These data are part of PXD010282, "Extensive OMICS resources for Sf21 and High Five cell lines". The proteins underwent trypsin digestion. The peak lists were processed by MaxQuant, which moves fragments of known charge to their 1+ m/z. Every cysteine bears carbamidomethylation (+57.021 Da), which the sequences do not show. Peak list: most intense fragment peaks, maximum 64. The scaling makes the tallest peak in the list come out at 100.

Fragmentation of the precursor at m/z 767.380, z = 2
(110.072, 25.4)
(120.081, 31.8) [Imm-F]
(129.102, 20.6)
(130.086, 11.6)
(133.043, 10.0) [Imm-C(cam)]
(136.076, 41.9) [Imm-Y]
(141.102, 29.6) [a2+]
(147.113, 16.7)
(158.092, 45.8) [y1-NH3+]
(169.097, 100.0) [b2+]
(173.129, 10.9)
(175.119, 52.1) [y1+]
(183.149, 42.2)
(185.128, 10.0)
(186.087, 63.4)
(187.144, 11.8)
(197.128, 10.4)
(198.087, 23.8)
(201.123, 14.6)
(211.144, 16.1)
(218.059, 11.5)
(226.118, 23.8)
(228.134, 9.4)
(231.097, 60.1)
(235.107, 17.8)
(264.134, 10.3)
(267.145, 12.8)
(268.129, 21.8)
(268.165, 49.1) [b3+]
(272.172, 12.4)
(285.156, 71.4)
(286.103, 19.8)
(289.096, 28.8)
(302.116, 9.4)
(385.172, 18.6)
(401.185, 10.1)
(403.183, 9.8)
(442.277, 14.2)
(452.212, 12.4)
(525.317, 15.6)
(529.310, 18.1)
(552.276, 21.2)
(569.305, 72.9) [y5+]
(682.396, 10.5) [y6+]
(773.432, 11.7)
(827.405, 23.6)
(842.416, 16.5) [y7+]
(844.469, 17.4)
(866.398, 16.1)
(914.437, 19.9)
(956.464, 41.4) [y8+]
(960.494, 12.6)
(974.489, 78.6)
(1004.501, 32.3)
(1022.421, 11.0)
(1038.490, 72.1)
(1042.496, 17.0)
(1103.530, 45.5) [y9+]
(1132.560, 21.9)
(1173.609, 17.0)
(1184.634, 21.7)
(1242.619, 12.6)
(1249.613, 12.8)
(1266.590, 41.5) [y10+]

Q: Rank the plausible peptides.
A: PAVYFNCIPPAER - 99%

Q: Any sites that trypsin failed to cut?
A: Zero.